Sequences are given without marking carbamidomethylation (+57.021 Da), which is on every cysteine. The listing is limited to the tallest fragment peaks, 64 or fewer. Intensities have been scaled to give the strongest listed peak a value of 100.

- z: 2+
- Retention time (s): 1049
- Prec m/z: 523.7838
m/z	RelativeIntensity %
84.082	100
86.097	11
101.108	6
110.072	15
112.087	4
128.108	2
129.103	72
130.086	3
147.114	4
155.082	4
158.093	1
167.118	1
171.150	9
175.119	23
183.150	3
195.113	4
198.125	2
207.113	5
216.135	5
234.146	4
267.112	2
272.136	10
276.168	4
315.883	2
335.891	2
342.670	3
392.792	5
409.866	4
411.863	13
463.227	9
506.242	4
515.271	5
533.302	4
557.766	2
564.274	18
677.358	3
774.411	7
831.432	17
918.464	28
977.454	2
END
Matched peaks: 175.12 y1 +R, 463.23 y5, 564.27 y6 +T, 677.36 y7 +I, 774.41 y8 +P, 831.43 y9 +G, 918.46 y10 +S, 216.14 b2 +KS, 158.09 y1-NH3, 198.13 b2-H2O, 101.11 a1, 515.27 precursor-NH3^2, 84.08 immonium K-NH3, 86.10 immonium L/I, 112.09 immonium R-NH3
Candidates:
#1 KSGPITGGSSR: 0.99
Modifications: none | Calculated monoisotopic mass: 1045.5516 Da | Precursor error: +1.4 ppm | Bonds covered: 7 of 10 | Protein match: (thale cress) hypothetical protein (AXX17_At1g73560, A0A178WI32) | Residues: 63-73 | Protein's organism: Arabidopsis thaliana | Measured neutral mass: 1045.553 Da

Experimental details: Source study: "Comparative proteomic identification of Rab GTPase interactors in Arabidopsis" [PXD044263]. Taxonomy: Arabidopsis thaliana. Sample conditions: strain: Col-0; material: roots; treatment: naphthyl acetic acid; dose: 5 µM; time: 3 days after treatment (17 days growth); medium: 0.3x Murashige and Skoog, 1% sucrose, liquid; extract: anti-GFP co-immunoprecipitation of crosslinked microsomes. The digesting enzyme was trypsin. The data come from Q Exactive.